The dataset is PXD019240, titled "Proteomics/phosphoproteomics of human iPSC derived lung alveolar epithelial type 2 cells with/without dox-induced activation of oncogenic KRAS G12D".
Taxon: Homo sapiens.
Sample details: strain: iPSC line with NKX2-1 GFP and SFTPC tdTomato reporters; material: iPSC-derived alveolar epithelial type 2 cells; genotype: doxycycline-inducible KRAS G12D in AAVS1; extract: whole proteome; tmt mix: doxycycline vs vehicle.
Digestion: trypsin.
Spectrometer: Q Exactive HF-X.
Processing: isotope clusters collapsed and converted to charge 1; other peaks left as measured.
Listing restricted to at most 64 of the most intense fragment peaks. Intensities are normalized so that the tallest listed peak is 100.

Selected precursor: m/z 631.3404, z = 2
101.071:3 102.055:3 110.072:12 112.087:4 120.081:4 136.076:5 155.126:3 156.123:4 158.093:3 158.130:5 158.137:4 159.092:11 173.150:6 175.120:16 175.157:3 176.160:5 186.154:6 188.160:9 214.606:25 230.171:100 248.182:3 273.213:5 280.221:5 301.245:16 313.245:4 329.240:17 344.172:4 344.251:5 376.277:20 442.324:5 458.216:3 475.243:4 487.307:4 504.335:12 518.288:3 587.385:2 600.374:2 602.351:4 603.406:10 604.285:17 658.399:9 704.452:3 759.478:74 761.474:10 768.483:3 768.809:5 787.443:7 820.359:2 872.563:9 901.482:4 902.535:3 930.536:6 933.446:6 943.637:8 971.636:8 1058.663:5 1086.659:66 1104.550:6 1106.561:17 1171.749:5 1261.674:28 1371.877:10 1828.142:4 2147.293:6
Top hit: (tmt)-VITDENWR
Chance of being right: 99%
Also possible: none
Molecular formula: C53[13C]4H89N14[15N]O17; Calculated monoisotopic mass: 1260.6665 Da; Precursor mass error: -0.2 ppm; Bonds covered: 6 of 7; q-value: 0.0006; Organism: Homo sapiens; Observed mass: 1260.666 Da; Residues the ladder does not order: T3-D4
Peak assignments: 175.120 [y(1)], 475.243 [y(3)], 604.285 [y(4)], 820.359 [y(6)], 933.446 [y(7)], 329.240 [b(1)], 442.324 [b(2)], 658.399 [b(4)], 787.443 [b(5)], 901.482 [b(6)], 158.093 [y(1)-NH3], 344.172 [y(2)-NH3], 458.216 [y(3)-NH3], 301.245 [a(1)], 1261.674 [precursor], 102.055 [imm(E)], 112.087 [imm(R-NH3)], 159.092 [imm(W)], 230.171 [whole tag]